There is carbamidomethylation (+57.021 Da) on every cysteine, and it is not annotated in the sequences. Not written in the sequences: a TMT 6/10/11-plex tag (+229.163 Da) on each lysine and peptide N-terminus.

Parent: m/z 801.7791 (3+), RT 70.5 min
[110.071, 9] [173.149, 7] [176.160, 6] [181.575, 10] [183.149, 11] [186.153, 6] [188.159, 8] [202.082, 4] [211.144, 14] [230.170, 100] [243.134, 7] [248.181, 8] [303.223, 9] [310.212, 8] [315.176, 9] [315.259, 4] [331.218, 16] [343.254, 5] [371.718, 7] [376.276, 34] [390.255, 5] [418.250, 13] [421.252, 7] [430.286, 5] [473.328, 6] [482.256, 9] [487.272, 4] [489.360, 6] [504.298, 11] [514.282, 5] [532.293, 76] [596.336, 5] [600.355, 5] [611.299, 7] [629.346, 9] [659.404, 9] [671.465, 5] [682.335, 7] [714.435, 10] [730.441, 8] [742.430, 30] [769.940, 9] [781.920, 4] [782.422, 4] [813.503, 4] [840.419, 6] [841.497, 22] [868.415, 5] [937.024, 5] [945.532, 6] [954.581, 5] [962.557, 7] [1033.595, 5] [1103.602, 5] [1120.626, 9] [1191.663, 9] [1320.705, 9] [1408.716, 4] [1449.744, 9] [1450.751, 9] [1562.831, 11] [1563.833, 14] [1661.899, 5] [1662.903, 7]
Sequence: TSNPLVLEEASASQAGSRK, very high
Modified residues: only the fixed ones
Chemical formula: C96[13C]8H177N27[15N]2O35
Monoisotopic mass: 2402.3171 Da
Share of listed intensity explained: 76%
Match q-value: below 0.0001
Protein's organism: Mus musculus
Observed mass: 2402.315 Da
Peak identities:
  183.149 int PL-CO
  202.082 int SN
  211.144 int PL
  230.170 tag ion
  243.134 int LE
  303.223 a1
  310.212 int PLV
  331.218 b1
  376.276 y1
  390.255 a2
  418.250 b2
  504.298 a3
  514.282 b3-H2O
  532.293 b3
  596.336 y10++
  629.346 b4
  659.404 y4-NH3
  714.435 a5
  730.441 y5-NH3
  742.430 b5
  781.920 y13++
  782.422 y13++ M+1
  813.503 a6
  841.497 b6
  945.532 y7-NH3
  954.581 b7
  962.557 y7
  1033.595 y8
  1103.602 y9-NH3
  1120.626 y9
  1191.663 y10
  1320.705 y11
  1449.744 y12
  1450.751 y12 M+1
  1562.831 y13
  1563.833 y13 M+1
  1661.899 y14
  1662.903 y14 M+1

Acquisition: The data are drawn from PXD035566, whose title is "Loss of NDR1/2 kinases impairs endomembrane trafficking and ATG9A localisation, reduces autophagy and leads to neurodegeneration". The sample material stems from Mus musculus. Conditions of this sample: strain: C57BL/6J background; material: hippocampus; time: postnatal day 20; extract: total proteome (phospho-enrichment flow-through), high-pH reversed-phase fraction; tmt mix: 5 control and 5 Ndr1/2 double knockout hippocampi; fraction: high-pH fraction 4. The proteins had been digested by trypsin. Run on Orbitrap Eclipse, fragmented with HCD.